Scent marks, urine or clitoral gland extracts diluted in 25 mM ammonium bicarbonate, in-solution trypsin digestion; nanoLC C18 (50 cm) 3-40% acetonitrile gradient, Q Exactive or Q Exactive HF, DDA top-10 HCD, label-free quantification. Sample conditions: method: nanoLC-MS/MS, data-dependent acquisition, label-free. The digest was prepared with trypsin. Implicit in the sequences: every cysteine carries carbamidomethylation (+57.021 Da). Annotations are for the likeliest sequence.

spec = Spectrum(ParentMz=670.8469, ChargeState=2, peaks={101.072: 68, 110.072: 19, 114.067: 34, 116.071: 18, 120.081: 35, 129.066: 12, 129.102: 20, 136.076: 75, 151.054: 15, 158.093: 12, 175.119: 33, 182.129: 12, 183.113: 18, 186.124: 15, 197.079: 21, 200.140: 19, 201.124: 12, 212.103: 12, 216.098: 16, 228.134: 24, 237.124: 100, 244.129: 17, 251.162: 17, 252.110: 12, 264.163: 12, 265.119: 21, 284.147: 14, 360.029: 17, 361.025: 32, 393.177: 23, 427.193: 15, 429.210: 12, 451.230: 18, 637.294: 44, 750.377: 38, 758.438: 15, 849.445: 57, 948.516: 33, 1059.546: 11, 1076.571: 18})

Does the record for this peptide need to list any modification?
No, nothing to report.

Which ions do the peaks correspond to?
y(1)+ 175.12
y(3)+ 451.23
y(5)+ 637.29
y(6)+ 750.38
y(7)+ 849.45
y(8)+ 948.52
y(9)+ 1076.57
b(2)+ 265.12
b(3)+ 393.18
y(1)-NH3+ 158.09
y(9)-NH3+ 1059.55
a(2)+ 237.12
internal QV-CO 200.14
internal QV 228.13
immonium Q 101.07
immonium F 120.08
immonium Y 136.08

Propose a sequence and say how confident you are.
TYQVVLGEFER
Estimated probability: 99%

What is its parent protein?
Chymotrypsin like elastase 3B (Cela3b, D3ZFG3), residues 79 to 89; it is shared, with other genes numbering 1.

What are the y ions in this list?
y1, y3, y5, y6, y7, y8 and y9.

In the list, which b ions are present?
b2 and b3.

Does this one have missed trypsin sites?
No.